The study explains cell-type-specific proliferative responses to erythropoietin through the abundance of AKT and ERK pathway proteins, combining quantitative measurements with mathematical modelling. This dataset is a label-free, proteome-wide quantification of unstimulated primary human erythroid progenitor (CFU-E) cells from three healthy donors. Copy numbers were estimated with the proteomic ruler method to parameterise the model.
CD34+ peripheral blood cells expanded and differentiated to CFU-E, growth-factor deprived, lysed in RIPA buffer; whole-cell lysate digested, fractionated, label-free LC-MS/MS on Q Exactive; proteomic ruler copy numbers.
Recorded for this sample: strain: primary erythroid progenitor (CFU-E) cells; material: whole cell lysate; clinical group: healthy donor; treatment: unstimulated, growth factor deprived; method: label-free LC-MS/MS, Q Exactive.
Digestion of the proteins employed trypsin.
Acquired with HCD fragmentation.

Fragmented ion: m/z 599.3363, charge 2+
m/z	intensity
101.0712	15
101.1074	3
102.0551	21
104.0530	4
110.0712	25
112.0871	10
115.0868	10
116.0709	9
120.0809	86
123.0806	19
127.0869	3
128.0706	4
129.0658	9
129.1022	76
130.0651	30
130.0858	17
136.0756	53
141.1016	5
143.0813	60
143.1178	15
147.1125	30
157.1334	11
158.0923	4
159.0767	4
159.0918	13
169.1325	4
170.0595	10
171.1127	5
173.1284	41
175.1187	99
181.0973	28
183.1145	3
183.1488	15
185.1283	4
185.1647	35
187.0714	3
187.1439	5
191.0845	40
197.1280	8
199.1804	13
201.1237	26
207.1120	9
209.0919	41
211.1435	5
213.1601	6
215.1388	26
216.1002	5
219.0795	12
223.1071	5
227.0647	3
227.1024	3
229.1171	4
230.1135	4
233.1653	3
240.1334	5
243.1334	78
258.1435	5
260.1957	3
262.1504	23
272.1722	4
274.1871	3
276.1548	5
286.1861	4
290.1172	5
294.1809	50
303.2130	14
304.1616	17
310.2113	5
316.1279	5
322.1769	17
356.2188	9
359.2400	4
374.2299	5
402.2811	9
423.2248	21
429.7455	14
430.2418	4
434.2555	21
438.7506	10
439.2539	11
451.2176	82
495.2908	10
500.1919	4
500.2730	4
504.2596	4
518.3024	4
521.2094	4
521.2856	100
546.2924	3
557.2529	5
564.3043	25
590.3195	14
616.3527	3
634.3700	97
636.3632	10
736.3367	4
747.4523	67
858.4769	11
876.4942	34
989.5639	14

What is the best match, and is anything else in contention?
(pyro)-QPIELLSMKR
Conf.: firm, 99%

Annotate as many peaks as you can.
y1 (175.12), y2 (303.21), y3 (434.26), y4 (521.29), y5 (634.37), y6 (747.45), y6(2+) (374.23), y7 (876.49), y7(2+) (438.75), y8(2+) (495.29), b2 (209.09), b3 (322.18), b4 (451.22), b5 (564.30), y1-NH3 (158.09), y2-NH3 (286.19), y4-NH3 (504.26), y5-H2O (616.35), y7-H2O (858.48), y7-H2O(2+) (429.75), y7-NH3(2+) (430.24), b3-H2O (304.16), b5-H2O (546.29), a2 (181.10), a3 (294.18), a4 (423.22), int(LS-CO) (173.13), int(PI-CO) (183.15), int(SM-CO) (191.08), int(LS) (201.12), int(PI) (211.14), int(IE-CO) (215.14), int(SM) (219.08), int(IE) (243.13), int(IEL) (356.22), imm Q (101.07), imm K (101.11), imm E (102.06), imm M (104.05), imm R-NH3 (112.09)

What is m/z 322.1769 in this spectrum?
The annotation at m/z 322.1769 is b3, which stands for the first 3 residues (QPI), charge 1+.

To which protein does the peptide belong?
Pre-mRNA-splicing factor SPF27 (BCAS2, O75934), residues 77 to 86.

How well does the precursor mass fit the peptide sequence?
The theoretical value, m/z 599.3366, yields a relative error of -0.6 ppm.

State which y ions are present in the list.
y1, y2, y3, y4, y5, y6, y7 and y8.